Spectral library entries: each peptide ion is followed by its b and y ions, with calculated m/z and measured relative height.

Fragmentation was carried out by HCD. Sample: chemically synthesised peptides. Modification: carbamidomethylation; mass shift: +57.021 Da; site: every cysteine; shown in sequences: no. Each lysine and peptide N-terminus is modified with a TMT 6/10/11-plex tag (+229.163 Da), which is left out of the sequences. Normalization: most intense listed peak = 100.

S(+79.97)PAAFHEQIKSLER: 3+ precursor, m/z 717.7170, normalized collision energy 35
175.119	90	y1
304.162	6	y2
397.169	92	b1
417.246	6	y3
431.271	5	y5^2
460.715	7	b6^2
487.813	5	y6^2
504.278	17	y4
525.236	8	b7^2
551.843	29	y7^2
565.258	11	b3
589.266	6	b8^2
616.364	19	y8^2
636.296	14	b4
684.893	36	y9^2
758.428	28	y10^2
783.364	11	b5
793.946	25	y11^2
829.465	8	y12^2
861.536	12	y5
877.991	100	y13^2
974.620	7	y6
989.016	5	b13^2
1102.678	11	y7
1231.721	14	y8
1368.780	9	y9
1586.885	3	y11

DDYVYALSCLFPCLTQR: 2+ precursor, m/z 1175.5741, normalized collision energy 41
175.119	12	y1
303.178	4	y2
345.197	20	b1
404.225	3	y3
460.224	100	b2
517.309	4	y4
623.287	45	b3
677.340	1	y5
722.356	34	b4
774.393	11	y6
885.419	25	b5
921.461	4	y7
956.456	20	b6
1034.545	3	y8
1069.540	5	b7
1156.572	3	b8
1194.576	3	y9
1281.608	5	y10
1316.603	1	b9
1394.692	2	y11
1465.729	3	y12
1628.792	3	y13
1727.861	1	y14
1890.924	1	y15

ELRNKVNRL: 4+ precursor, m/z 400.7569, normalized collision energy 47
132.102	3	y1
288.203	7	y2
314.703	15	b3^2
359.213	100	b1
367.238	3	b5^3
371.724	8	b4^2
376.910	9	y7^3
402.246	16	y3
414.605	2	y8^3
429.790	3	y5^2
438.275	6	b7^3
472.297	31	b2
486.811	10	y6^2
501.314	14	y4
628.398	1	b3
742.441	7	b4